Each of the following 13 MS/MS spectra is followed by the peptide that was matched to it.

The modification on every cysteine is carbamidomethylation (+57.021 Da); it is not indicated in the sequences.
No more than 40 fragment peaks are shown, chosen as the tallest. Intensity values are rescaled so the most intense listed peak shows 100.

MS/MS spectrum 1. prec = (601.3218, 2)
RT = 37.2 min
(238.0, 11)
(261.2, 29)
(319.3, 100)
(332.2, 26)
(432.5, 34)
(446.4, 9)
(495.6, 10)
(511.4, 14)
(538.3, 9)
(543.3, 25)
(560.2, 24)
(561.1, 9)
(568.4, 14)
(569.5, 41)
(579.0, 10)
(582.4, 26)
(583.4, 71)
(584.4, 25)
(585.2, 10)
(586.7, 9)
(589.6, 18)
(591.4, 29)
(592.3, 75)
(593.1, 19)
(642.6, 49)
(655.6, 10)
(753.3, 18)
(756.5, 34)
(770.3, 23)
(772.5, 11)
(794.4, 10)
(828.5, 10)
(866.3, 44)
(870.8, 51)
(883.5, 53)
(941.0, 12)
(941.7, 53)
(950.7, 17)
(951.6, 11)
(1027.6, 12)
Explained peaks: 261.2 is b2+ | 319.3 is y3+ | 332.2 is b3+ | 432.5 is y4+ | 446.4 is b4+ | 543.3 is b5-NH3+ | 560.2 is b5+ | 561.1 is b5+ M+1 | 592.3 is precursor-H2O++ | 642.6 is y6+ | 753.3 is b7-NH3+ | 756.5 is y7+ | 770.3 is b7+ | 870.8 is y8+ | 883.5 is b8+ | 941.7 is y9+ | 1027.6 is b10+
Proposed sequence: M(ox)LANNPIIGSR - 99%
PTMs: oxidation on M1; Precursor error: +0.5 ppm; Intensity explained: 59%; Residues whose order the peaks leave open: M1-L2, P6-I7, G9-S10

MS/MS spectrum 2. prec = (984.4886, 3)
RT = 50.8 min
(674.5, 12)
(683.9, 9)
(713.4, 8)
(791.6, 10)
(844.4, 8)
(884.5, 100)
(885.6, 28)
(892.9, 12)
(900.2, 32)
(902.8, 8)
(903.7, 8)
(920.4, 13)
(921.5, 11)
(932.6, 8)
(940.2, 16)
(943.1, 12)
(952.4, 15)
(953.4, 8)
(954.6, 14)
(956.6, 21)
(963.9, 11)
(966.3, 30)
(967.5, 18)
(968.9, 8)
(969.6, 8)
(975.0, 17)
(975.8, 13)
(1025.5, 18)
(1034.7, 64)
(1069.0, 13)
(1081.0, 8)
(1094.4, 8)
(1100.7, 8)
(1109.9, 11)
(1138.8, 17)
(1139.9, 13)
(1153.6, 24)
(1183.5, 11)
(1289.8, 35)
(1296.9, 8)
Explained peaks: 674.5 is y6+ | 791.6 is b7+ | 884.5 is y8+ | 885.6 is y8+ M+1 | 900.2 is y17++ | 963.9 is y18++ | 968.9 is b18-H2O++ | 1025.5 is b9+ | 1034.7 is b19++ | 1081.0 is y20++ | 1153.6 is b10+ | 1183.5 is y11+ or b22++
Proposed sequence: LKGTDYISFQPSAACEDALPLSLDSPR - 90%
PTMs: only the fixed ones; Precursor error: +1.9 ppm; Intensity explained: 47%; Residues whose order the peaks leave open: L1-I7, S8-F9, P11-L19, P20-L21, S22-R27

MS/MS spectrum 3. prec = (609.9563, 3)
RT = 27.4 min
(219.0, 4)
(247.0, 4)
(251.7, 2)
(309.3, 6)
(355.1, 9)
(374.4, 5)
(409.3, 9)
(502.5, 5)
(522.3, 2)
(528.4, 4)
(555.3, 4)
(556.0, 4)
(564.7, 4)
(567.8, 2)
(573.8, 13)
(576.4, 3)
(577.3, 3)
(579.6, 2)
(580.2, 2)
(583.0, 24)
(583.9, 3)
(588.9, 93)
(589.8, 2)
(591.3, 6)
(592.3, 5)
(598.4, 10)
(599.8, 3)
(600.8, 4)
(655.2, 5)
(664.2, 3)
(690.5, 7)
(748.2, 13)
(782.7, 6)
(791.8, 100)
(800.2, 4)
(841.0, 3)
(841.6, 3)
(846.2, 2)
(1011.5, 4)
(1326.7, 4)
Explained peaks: 309.3 is y5++ | 374.4 is y3+ | 409.3 is y7++ | 502.5 is y4+ | 591.3 is b6+ | 664.2 is b12++ | 690.5 is y12++ | 748.2 is y13++ | 791.8 is y14++ | 841.0 is y15++ | 1011.5 is b9+ | 1326.7 is b12+
Proposed sequence: M(ox)VSDAAKYEAEDKAQR - 99%
PTMs: oxidation on M1; Precursor error: +0.1 ppm; Intensity explained: 42%; Residues whose order the peaks leave open: K7-E9, A10-E11, A14-R16

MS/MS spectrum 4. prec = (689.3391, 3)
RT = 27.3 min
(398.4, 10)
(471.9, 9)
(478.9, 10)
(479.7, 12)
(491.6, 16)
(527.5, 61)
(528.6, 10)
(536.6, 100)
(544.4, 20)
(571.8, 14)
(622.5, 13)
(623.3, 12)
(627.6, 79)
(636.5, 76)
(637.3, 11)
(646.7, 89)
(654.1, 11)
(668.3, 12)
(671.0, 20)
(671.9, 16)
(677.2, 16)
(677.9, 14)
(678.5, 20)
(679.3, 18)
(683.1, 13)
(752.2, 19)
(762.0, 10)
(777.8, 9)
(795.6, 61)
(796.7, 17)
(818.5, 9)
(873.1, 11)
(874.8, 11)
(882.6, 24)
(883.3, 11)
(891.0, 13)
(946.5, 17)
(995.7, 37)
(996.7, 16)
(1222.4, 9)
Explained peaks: 398.4 is y7++ or b3-NH3+ | 478.9 is b8++ or y13-H2O+++ | 527.5 is b9-H2O++ or b4-NH3+ | 536.6 is b9++ | 544.4 is b4+ | 571.8 is b10++ | 627.6 is b11-H2O++ | 636.5 is b11++ | 646.7 is y17+++ | 762.0 is y14++ | 795.6 is y7+ | 796.7 is y7+ M+1 | 818.5 is b15++ | 891.0 is y16++ | 946.5 is b17++ | 995.7 is y9+ | 996.7 is y9+ M+1
Proposed sequence: EREEAARNDAEPPAVQQR - 99%
PTMs: none; Precursor error: +0.9 ppm; Intensity explained: 67%; Residues whose order the peaks leave open: A5-D9, P12-V15

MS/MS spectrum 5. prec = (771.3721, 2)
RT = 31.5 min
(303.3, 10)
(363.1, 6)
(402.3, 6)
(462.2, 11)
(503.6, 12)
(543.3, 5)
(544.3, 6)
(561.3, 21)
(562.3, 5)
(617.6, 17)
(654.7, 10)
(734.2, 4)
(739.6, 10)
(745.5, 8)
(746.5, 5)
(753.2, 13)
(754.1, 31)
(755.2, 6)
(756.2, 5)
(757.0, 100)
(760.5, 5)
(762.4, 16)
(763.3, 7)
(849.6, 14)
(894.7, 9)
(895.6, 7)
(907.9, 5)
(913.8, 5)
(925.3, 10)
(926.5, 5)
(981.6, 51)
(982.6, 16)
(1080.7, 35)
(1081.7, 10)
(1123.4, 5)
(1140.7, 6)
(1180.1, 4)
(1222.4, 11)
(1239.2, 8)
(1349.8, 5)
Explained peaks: 303.3 is y2+ | 363.1 is b3+ | 402.3 is y3+ | 462.2 is b4+ | 503.6 is y4+ | 543.3 is b5-H2O+ | 544.3 is b5-NH3+ | 561.3 is b5+ | 562.3 is b5+ M+1 | 617.6 is y5+ | 654.7 is y11++ | 745.5 is b7-NH3+ | 746.5 is b7-NH3+ M+1 | 894.7 is y7+ | 895.6 is y7+ M+1 | 925.3 is b8+ | 926.5 is b8+ M+1 | 981.6 is y8+ | 982.6 is y8+ M+1 | 1080.7 is y9+ | 1081.7 is y9+ M+1 | 1123.4 is b10-NH3+ | 1140.7 is b10+ | 1349.8 is b12-H2O+
Proposed sequence: SM(ox)QVVSNYNTVQR - 99%
PTMs: oxidation on M2; Precursor error: -0.5 ppm; Intensity explained: 53%; Residues whose order the peaks leave open: S1-M2, N7-Y8, Q12-R13

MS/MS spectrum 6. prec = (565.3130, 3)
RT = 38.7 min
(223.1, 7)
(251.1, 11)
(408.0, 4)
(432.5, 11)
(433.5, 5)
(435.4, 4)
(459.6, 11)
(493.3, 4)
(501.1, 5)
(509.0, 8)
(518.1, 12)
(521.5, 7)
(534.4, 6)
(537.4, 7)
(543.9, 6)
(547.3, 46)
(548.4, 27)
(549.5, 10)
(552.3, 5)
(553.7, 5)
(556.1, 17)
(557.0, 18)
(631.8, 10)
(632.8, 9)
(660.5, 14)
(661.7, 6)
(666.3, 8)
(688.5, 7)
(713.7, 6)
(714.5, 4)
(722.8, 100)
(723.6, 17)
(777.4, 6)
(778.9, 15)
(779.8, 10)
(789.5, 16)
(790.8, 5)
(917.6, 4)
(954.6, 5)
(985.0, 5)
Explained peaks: 223.1 is a2+ | 251.1 is b2+ | 432.5 is y4+ | 435.4 is b4+ | 459.6 is y8++ | 509.0 is b9-H2O++ | 518.1 is b9++ | 547.3 is y5+ | 631.8 is b11++ | 660.5 is y6+ | 722.8 is y13++ | 777.4 is b7+ | 778.9 is y14++ | 789.5 is y7+ | 917.6 is y8+
Proposed sequence: HILALNDKEIDTVGR - 99%
PTMs: none; Precursor error: +0.8 ppm; Intensity explained: 57%; Residues whose order the peaks leave open: L3-A4, L5-D7, T12-R15

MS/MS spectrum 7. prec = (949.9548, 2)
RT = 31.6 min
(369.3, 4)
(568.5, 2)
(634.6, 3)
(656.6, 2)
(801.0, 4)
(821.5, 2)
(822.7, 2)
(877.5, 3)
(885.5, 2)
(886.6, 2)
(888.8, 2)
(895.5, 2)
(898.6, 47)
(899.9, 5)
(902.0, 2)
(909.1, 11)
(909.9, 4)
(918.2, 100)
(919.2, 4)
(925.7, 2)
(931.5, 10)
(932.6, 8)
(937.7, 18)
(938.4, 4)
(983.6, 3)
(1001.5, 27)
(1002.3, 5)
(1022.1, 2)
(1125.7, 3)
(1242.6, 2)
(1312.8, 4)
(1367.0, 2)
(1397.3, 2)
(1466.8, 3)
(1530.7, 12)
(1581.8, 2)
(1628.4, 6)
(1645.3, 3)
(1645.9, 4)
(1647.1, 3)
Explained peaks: 898.6 is y8+ | 983.6 is b9-H2O+ | 1001.5 is b9+ | 1530.7 is y14+ | 1645.9 is y15+ | 1647.1 is y15+ M+1
Proposed sequence: RPDTAPTM(ox)DPISTNPNR - 90%
PTMs: oxidation on M8; Precursor error: -0.1 ppm; Intensity explained: 30%; Residues whose order the peaks leave open: R1-P2, T4-D9, P10-R17

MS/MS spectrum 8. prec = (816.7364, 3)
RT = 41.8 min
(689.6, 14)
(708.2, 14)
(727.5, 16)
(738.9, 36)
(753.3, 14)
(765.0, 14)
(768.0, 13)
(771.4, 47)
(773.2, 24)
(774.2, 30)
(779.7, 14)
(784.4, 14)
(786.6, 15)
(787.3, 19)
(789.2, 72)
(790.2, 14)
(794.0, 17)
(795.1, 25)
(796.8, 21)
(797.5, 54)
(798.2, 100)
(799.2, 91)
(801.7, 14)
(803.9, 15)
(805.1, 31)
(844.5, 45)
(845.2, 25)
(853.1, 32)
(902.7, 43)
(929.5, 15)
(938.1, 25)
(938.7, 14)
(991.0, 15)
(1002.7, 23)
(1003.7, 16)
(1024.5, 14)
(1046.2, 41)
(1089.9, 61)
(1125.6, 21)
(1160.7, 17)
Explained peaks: 774.2 is y21+++ | 789.2 is y13++ | 853.1 is y14++ | 902.7 is y15++ | 938.1 is y16++ | 1002.7 is y17++ | 1046.2 is y18++ | 1089.9 is y19++ | 1160.7 is y21++
Proposed sequence: GAAASSEAVQTPTDDELRFIQNK - 90%
PTMs: none; Precursor error: -2.2 ppm; Intensity explained: 30%; Residues whose order the peaks leave open: G1-A2, T11-K23

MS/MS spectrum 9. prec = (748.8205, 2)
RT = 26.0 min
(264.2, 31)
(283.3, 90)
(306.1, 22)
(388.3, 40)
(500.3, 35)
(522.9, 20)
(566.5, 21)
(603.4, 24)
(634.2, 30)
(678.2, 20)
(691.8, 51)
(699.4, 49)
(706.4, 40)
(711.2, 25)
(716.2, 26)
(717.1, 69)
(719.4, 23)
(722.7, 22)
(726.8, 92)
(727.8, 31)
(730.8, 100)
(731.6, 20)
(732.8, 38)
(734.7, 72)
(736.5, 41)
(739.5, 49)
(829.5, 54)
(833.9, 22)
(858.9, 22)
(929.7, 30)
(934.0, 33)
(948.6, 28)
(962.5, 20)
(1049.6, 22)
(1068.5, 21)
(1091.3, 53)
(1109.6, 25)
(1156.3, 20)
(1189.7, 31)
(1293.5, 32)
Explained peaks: 388.3 is y4+ | 691.8 is y12++ | 717.1 is y7+ | 739.5 is precursor-H2O++ | 1109.6 is b9+ | 1156.3 is y10+ | 1293.5 is b11+
Proposed sequence: NPEEM(ox)YSNQPSGK - 90%
PTMs: oxidation on M5; Precursor error: +1.0 ppm; Intensity explained: 19%; Residues whose order the peaks leave open: P2-E3, E4-Y6, S7-Q9, P10-S11, G12-K13

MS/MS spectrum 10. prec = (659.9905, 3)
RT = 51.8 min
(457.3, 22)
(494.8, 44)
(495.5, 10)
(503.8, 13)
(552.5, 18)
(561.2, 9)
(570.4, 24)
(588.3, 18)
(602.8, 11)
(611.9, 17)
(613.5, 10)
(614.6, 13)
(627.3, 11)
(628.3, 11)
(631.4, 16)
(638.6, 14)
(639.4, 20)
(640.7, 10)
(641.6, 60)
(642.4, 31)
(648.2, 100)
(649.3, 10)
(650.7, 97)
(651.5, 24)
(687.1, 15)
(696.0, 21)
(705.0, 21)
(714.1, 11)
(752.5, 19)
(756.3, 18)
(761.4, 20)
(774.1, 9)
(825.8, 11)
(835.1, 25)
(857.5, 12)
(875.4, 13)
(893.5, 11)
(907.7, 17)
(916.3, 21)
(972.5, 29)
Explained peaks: 457.3 is y3+ | 494.8 is b9-H2O++ | 503.8 is b9++ | 561.2 is b10++ | 570.4 is y4+ | 588.3 is b5+ | 611.9 is b11++ | 696.0 is y11++ or b12-H2O++ | 705.0 is b12++ | 756.3 is y5+ | 761.4 is b13++ | 835.1 is b14++ | 857.5 is y6+ | 893.5 is b8+ | 972.5 is y7+
Proposed sequence: RGTLCFGTIDTWLM(ox)YK - 99%
PTMs: oxidation on M14; Precursor error: +0.4 ppm; Intensity explained: 34%; Residues whose order the peaks leave open: R1-C5, F6-T8, Y15-K16

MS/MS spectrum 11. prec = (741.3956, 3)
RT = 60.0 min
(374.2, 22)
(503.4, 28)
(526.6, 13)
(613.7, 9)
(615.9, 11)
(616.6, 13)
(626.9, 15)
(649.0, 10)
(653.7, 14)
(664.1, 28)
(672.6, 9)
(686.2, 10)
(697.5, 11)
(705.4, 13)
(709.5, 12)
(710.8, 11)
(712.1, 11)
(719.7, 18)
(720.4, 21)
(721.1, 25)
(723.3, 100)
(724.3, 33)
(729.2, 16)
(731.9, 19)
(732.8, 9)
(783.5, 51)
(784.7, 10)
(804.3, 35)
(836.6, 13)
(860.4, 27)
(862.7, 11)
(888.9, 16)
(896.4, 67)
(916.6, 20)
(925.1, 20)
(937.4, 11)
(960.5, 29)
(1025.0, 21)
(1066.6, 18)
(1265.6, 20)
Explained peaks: 374.2 is y3+ | 503.4 is y4+ | 616.6 is y5+ | 664.1 is y12++ | 720.4 is y13++ | 783.5 is b8+ | 784.7 is b8+ M+1 | 804.3 is b16++ | 860.4 is b17++ | 896.4 is b9+ | 916.6 is y8+ | 925.1 is b18++ | 1025.0 is b20++
Proposed sequence: TPSDVIAVIPDVVDNALEAQR - 90%
PTMs: none; Precursor error: +2.7 ppm; Intensity explained: 43%; Residues whose order the peaks leave open: T1-V8, P10-V13, D14-A16, A19-Q20

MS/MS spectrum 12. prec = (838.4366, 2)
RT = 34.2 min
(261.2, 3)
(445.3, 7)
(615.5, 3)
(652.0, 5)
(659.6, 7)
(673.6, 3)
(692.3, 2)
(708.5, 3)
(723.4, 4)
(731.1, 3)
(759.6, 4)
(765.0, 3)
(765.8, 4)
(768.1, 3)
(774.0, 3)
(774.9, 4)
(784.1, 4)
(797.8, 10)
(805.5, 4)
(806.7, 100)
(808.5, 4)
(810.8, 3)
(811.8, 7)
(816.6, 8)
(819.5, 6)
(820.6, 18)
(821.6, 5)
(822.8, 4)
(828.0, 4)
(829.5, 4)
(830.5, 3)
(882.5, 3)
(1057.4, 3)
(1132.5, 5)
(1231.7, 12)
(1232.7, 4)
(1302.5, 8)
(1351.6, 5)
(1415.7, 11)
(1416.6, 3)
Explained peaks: 261.2 is y2+ | 445.3 is y4+ | 615.5 is y6+ | 659.6 is y12++ | 759.6 is y14++ | 829.5 is precursor-H2O++ | 1231.7 is b12+ | 1232.7 is b12+ M+1 | 1302.5 is b13+ | 1415.7 is b14+ | 1416.6 is b14+ M+1
Proposed sequence: TGAEGQM(ox)LKEAVAINK - 99%
PTMs: oxidation on M7; Precursor error: -1.4 ppm; Intensity explained: 22%; Residues whose order the peaks leave open: T1-G2, A3-E4, G5-E10, A11-V12, N15-K16

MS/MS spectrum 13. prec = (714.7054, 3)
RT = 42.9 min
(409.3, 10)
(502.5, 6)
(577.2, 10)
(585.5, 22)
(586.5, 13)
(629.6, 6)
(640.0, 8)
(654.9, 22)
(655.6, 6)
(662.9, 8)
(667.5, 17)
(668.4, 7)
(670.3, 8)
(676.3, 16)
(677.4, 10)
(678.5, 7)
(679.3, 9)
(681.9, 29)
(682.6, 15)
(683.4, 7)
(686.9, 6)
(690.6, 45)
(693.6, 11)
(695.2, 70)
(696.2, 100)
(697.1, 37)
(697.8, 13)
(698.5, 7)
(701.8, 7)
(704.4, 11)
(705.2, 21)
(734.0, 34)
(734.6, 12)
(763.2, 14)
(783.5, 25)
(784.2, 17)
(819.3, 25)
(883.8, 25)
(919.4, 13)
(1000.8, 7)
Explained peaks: 577.2 is b6+ | 654.9 is y12++ | 662.9 is b14++ | 667.5 is y19+++ | 676.3 is b7+ | 690.6 is y13++ | 734.0 is y14++ | 763.2 is b8+ | 783.5 is y15++ | 819.3 is y16++ | 883.8 is y17++ | 919.4 is y18++ | 1000.8 is y19++
Proposed sequence: AAYAEAVSANYGVGVVKLM(ox)GR - 90%
PTMs: oxidation on M19; Precursor error: +0.2 ppm; Intensity explained: 36%; Residues whose order the peaks leave open: N10-G14, V15-R21

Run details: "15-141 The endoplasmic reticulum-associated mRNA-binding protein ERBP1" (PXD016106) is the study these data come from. Material from Trypanosoma brucei was analysed. The proteins underwent trypsin digestion. The peptide ions were fragmented by CID; the mass spectrometer was LTQ Orbitrap. The fragment scans are low resolution (about ±0.5 m/z).